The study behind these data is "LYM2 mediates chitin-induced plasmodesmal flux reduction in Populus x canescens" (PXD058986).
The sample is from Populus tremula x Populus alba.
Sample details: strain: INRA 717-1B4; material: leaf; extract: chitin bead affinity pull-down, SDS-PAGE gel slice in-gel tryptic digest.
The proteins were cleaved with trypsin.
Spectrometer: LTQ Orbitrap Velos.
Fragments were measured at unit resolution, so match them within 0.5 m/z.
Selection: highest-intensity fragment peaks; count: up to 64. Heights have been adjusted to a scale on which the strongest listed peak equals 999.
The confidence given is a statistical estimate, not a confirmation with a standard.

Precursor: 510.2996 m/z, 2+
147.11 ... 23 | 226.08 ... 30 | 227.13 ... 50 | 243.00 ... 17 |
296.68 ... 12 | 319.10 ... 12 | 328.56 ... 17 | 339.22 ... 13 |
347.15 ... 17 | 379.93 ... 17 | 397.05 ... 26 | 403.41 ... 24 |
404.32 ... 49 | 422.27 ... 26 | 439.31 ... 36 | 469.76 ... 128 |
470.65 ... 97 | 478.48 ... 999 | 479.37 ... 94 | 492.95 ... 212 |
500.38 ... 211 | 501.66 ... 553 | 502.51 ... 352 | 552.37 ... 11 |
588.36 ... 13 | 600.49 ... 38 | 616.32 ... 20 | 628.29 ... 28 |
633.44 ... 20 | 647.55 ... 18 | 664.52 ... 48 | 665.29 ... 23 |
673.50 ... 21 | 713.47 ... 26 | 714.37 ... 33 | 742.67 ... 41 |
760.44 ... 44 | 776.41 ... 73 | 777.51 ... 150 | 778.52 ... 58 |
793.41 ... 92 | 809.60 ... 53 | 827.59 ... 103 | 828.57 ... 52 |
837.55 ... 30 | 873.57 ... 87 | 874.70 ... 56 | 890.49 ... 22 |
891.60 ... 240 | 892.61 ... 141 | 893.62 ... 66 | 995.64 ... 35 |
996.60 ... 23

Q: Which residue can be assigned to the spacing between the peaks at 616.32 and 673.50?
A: The gap equals 57.18 and corresponds to glycine (G), which has a residue mass of 57.02.

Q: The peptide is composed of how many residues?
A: It contains 9 residues.

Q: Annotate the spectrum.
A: {"y1": 147.11, "b2-NH3": 226.08, "b3-NH3": 339.22, "y4": 404.32, "y5-NH3": 500.38, "precursor-H2O++": 501.66, "b5": 616.32, "y6": 664.52, "b6": 673.50, "b7": 760.44, "y7": 777.51, "y7 isotope": 778.52, "b8": 873.57, "b8 isotope": 874.70, "y8": 891.60, "y8 isotope": 892.61}

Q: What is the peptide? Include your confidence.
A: KNIM(ox)IGSIK
How sure: 0.99
Other candidates: none close

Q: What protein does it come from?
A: BURP domain-containing protein (POPTR_008G190000, B9HLT5, Populus trichocarpa), residues 529 to 537; it is shared, with other genes numbering 3.